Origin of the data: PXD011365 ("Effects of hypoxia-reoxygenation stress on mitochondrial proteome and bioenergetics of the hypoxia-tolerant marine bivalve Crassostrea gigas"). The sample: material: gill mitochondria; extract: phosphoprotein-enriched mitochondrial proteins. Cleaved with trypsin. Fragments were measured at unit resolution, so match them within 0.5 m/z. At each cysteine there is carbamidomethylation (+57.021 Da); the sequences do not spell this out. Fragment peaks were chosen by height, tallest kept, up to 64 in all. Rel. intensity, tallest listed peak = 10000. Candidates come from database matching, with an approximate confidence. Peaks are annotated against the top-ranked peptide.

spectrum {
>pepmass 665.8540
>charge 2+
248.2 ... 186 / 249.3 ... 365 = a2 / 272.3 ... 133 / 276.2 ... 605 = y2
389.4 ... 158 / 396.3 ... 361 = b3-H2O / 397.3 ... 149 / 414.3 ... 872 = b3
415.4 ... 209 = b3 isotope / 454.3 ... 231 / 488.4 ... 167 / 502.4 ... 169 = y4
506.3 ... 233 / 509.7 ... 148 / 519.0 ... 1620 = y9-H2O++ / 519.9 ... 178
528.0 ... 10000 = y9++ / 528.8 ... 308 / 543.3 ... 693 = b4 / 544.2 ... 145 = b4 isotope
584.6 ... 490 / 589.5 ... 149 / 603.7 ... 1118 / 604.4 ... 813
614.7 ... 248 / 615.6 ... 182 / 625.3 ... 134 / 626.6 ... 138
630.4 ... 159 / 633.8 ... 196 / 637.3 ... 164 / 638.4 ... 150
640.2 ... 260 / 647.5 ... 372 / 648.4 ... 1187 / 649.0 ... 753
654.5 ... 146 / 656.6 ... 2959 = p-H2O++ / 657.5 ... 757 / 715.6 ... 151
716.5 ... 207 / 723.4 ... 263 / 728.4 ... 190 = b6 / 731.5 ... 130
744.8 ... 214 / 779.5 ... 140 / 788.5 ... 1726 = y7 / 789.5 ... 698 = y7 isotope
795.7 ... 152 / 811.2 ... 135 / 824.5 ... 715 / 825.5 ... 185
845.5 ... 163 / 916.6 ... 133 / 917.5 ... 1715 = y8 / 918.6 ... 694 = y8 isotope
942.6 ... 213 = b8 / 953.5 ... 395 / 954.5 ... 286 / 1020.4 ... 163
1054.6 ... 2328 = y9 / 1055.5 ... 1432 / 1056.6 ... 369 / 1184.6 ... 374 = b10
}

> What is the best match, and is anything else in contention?
YIHEGQTLLEK
Estimated probability: 99%